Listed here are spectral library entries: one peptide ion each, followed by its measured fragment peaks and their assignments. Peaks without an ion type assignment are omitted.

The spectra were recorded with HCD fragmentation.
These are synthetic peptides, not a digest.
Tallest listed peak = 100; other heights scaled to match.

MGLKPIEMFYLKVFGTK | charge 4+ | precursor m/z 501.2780
(104.052,11) imm(M); (120.080,8) imm(F); (129.102,9) y1-H2O; (136.075,6) imm(Y); (147.113,2) y1;
(171.112,4) internal-GL; (478.285,3) y8^2+; (497.022,13) prec-NH3^4+; (497.273,9) prec-NH3^4+ iso1; (551.819,7) y9^2+;
(567.649,4) y14^3+; (617.341,9) y10^2+; (624.355,100) y16^3+; (681.865,6) y11^2+; (786.926,16) y13^2+
Match confidence: confident

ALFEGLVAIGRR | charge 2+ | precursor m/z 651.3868
(112.087,10) imm(R-NH3); (120.081,43) imm(F); (157.133,40) a2; (175.119,55) y1; (185.128,42) b2;
(233.163,4) internal-LF-CO; (249.124,9) internal-FE-CO; (261.162,4) internal-LF; (277.118,20) internal-FE; (332.196,21) b3;
(334.139,16) internal-FEG; (336.218,6) y6^2+; (371.217,16) y3-NH3; (388.241,13) y3; (392.766,5) y7^2+;
(421.272,100) y8^2+; (433.243,5) a4; (447.226,6) internal-LFEG; (461.241,6) b4; (484.298,13) y4-NH3;
(485.793,14) y9^2+; (490.263,6) a5; (501.327,10) y4; (518.259,13) b5; (550.811,6) y10-NH3^2+;
(555.336,40) y5-NH3; (559.327,81) y10^2+; (572.364,25) y5; (603.352,13) a6; (615.868,22) y11^2+;
(631.346,18) b6; (642.385,39) prec-H2O^2+; (654.402,37) y6-NH3; (671.430,29) y6; (730.414,8) b7;
(767.482,9) y7-NH3; (801.444,6) b8; (824.511,41) y8-NH3; (841.538,26) y8; (953.556,22) b10-H2O;
(970.581,16) y9; (971.565,6) b10; (1100.621,22) y10-NH3; (1117.640,11) y10; (1127.654,21) b11
Match confidence: confident

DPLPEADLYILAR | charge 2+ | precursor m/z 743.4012
(175.119,2) y1; (183.149,2) internal-PL-CO; (185.092,10) a2; (199.108,3) internal-PE-CO; (211.144,2) internal-PL;
(213.087,29) b2; (227.103,8) internal-PE; (246.156,2) y2; (298.140,4) internal-PEA; (298.176,3) a3;
(308.160,6) b3-H2O; (326.171,31) b3; (359.240,4) y3; (413.167,5) internal-PEAD; (423.223,2) b4;
(472.324,4) y4; (526.250,2) internal-PEADL; (552.268,1) b5; (571.814,2) y10-H2O^2+; (580.819,68) y10^2+;
(623.305,1) b6; (635.388,6) y5; (637.361,11) y11^2+; (689.315,1) internal-PEADLY; (734.398,1) prec-H2O^2+;
(748.471,7) y6; (863.498,7) y7; (934.535,13) y8; (1063.578,9) y9; (1142.616,1) y10-H2O;
(1160.630,100) y10; (1273.718,4) y11
Match confidence: confident